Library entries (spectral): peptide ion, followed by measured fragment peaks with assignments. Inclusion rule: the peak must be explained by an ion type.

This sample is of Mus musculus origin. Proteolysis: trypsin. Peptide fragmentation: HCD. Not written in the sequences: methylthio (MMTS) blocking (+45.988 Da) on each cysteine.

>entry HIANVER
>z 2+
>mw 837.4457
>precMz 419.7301
157.134/330 = int IA-28
158.092/181 = y1-17
175.119/1476 = y1
185.128/152 = int IA
186.087/206 = int AN
223.155/6431 = a2
251.150/2460 = b2
285.156/159 = int ANV
287.135/314 = y2-17
299.171/157 = int IAN
304.161/126 = y2
304.177/390 = b3-18
322.188/138 = b3
386.202/219 = y3-17
403.230/181 = y3
410.724/114 = parent-18^2+
411.218/112 = parent-17^2+
414.198/119 = int ANVE
436.230/202 = b4
500.248/173 = y4-17
517.273/718 = y4
535.299/208 = b5
571.282/267 = y5-17
588.310/10000 = y5
664.341/147 = b6
684.368/123 = y6-17
701.394/4983 = y6
//
Conf.: very strong, 99%

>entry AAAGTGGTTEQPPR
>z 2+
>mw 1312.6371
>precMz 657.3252
115.087/1458 = a2
143.081/3650 = b2
159.076/326 = int GT
175.119/310 = y1
212.103/500 = int AGT-18
214.118/1448 = b3
226.119/264 = int QP
230.113/408 = int AGT
243.144/394 = a4
271.140/482 = b4
272.171/506 = y2
301.150/409 = int AAGT
344.192/256 = a5
354.177/1549 = b5-18
369.224/7378 = y3
372.188/385 = b5
411.199/543 = b6-18
497.283/1946 = y4
513.252/1134 = y10-18^2+
541.764/1582 = y11-18^2+
577.282/1150 = y12-18^2+
612.800/919 = y13-18^2+
626.320/1104 = y5
648.322/1390 = parent-18^2+
727.373/2671 = y6
828.420/1985 = y7
885.444/3020 = y8
924.453/451 = y9-18
942.463/10000 = y9
1043.512/2073 = y10
1100.532/2671 = y11
1171.571/1207 = y12
//
Conf.: very strong, 99%

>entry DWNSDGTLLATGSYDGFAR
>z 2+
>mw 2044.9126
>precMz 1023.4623
159.092/775 = Imm-W
175.119/1331 = y1
202.082/822 = int NS
246.156/611 = y2
274.119/2883 = a2
284.103/1249 = b2-18
299.098/283 = int NSD-18
301.130/379 = int WN
302.114/2974 = b2
317.109/352 = int NSD
388.162/327 = a3
416.157/826 = b3
450.246/6650 = y4
485.177/279 = b4-18
486.162/294 = b4-17
503.188/690 = b4
565.272/731 = y5
600.205/338 = b5-18
728.338/785 = y6
758.271/557 = b7-18
759.263/526 = b7-17
776.285/531 = b7
815.367/1062 = y7
871.355/704 = b8-18
872.392/3997 = y8
955.429/263 = y9-18
973.437/6177 = y9
984.443/343 = b9-18
1026.463/815 = y10-18
1044.474/10000 = y10
1139.551/565 = y11-18
1157.558/7090 = y11
1270.641/3442 = y12
1371.691/1066 = y13
1410.696/369 = y14-18
1411.696/385 = y14-17
1428.712/2864 = y14
1543.740/1606 = y15
1612.759/286 = y16-18
1630.766/1265 = y16
1631.772/1611 = y16 isotope
1744.817/384 = y17
1745.817/583 = y17 isotope
//
Conf.: very strong, 99%

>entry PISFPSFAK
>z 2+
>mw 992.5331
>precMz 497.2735
147.113/1068 = y1
183.149/8960 = a2
200.140/189 = y2-18
201.123/956 = y2-17
207.112/205 = int SF-28
211.144/2258 = b2
218.150/612 = y2
235.108/714 = int SF
280.166/441 = b3-18
298.175/803 = b3
314.150/467 = int SFP-18
332.161/896 = int SFP
365.219/591 = y3
403.198/435 = int PSFA
427.231/209 = b4-18
488.267/187 = parent-18^2+
531.292/219 = y5-18
549.303/4844 = y5
696.373/1187 = y6
765.385/215 = y7-18
783.402/10000 = y7
896.487/2747 = y8
//
Conf.: very strong, 99%

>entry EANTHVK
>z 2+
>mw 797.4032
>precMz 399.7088
147.113/7373 = y1
173.092/5122 = a2
183.076/5293 = b2-18
186.087/576 = int AN
201.087/1009 = b2
209.140/1545 = int HV-28
221.103/579 = int TH-18
228.171/929 = y2-18
237.135/3376 = int HV
239.114/2289 = int TH
246.181/6187 = y2
290.664/1033 = y5-18^2+
291.155/1678 = y5-17^2+
297.119/2551 = b3-18
299.669/1805 = y5^2+
326.183/556 = y6-18^2+
326.674/983 = y6-17^2+
335.148/929 = int NTH-18
335.188/1776 = y6^2+
338.182/2118 = int THV
353.158/2930 = int NTH
383.240/5615 = y3
390.704/10000 = parent-18^2+
424.194/681 = int ANTH
452.224/2007 = int NTHV
466.277/940 = y4-18
484.288/6558 = y4
535.226/4666 = b5-18
580.320/864 = y5-18
581.304/2808 = y5-17
598.331/7500 = y5
634.292/1246 = b6-18
669.368/2749 = y6
//
Conf.: very strong, 99%

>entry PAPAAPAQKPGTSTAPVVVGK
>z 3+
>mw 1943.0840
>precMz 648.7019
141.102/2696 = a2
147.113/1615 = y1
169.097/5995 = b2
204.134/1390 = y2
240.134/5301 = int APA
297.155/1722 = int PAQ
303.203/1402 = y3
311.171/727 = int APAA
337.186/973 = b4
402.271/674 = y4
408.223/2037 = b5
425.251/2083 = int PAQK
536.283/615 = int PAAPAQ
556.818/1200 = y12^2+
592.672/5176 = y19^3+
598.392/1422 = y6
620.866/668 = y13^2+
768.940/10000 = y16^2+
804.460/3414 = y17^2+
839.977/2052 = y18^2+
840.478/2667 = y9-17
888.505/3968 = y19^2+
889.005/5070 = y19^2+ isotope
924.022/675 = y20^2+
1112.630/6593 = y12
1240.722/631 = y13
//
Conf.: very strong, 99%